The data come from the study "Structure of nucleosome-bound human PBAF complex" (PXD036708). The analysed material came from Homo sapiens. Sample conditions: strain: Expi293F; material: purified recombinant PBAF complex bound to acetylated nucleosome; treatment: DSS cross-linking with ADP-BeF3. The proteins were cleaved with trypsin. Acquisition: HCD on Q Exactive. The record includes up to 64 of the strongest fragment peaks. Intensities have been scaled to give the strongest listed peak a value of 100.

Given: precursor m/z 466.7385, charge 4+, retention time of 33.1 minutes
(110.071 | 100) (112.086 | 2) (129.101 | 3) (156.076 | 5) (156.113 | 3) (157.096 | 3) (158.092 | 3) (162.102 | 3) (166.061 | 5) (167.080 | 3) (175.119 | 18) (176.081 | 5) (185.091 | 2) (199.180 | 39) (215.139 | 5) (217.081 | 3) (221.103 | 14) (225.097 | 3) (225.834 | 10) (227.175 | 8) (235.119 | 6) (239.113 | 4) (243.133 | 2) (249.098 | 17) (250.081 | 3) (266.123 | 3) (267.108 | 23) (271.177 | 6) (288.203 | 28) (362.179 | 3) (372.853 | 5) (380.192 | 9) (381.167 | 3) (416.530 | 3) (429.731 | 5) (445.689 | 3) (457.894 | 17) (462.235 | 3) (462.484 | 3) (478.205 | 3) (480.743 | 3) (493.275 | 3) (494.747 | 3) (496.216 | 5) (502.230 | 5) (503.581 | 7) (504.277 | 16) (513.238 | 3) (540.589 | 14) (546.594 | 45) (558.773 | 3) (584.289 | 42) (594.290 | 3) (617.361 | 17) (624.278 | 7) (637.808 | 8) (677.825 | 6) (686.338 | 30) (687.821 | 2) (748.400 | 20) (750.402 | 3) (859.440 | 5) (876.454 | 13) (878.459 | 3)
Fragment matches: immonium H at 110.07, immonium R-NH3 at 112.09, internal-PS-CO at 157.10, y1-NH3 at 158.09, internal-PS-H2O at 167.08, y1 at 175.12, internal-PS at 185.09, a2 at 199.18, internal-IE-CO at 215.14, internal-SE at 217.08, internal-SH at 225.10, b2 at 227.18, internal-HP at 235.12, internal-EH-CO at 239.11, internal-IE at 243.13, internal-EH-H2O at 249.10, internal-HQ at 266.12, internal-EH at 267.11, y2-NH3 at 271.18, y2 at 288.20, internal-IEH-H2O at 362.18, b10 3+ at 372.85, internal-IEH at 380.19, b11 3+ at 416.53, y7-H2O 2+ at 429.73, y12 3+ at 457.89, p-H2O 4+ at 462.24, p-NH3 4+ at 462.48, b4 at 493.28, b9 2+ at 494.75, internal-PSSSH at 496.22, y13 3+ at 503.58, y4 at 504.28, y14 3+ at 546.59, b10 2+ at 558.77, y15 3+ at 584.29, y10 2+ at 594.29, y5 at 617.36, y11 2+ at 637.81, y12-NH3 2+ at 677.83, y12 2+ at 686.34, y6 at 748.40, y7-NH3 at 859.44, y7 at 876.45
Assignment: LIEHPSSSHQMLSEIR, 99%
Chemical formula: C79H130N24O26S | Precursor mass error: -3.2 ppm | Share of listed intensity explained: 85% | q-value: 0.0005 | Source protein: AT-rich interactive domain-containing protein 2 (ARID2, Q68CP9) | Protein positions: 467-482 | Taxon: Homo sapiens | Residues the ladder does not order: S7-H9, S13-E14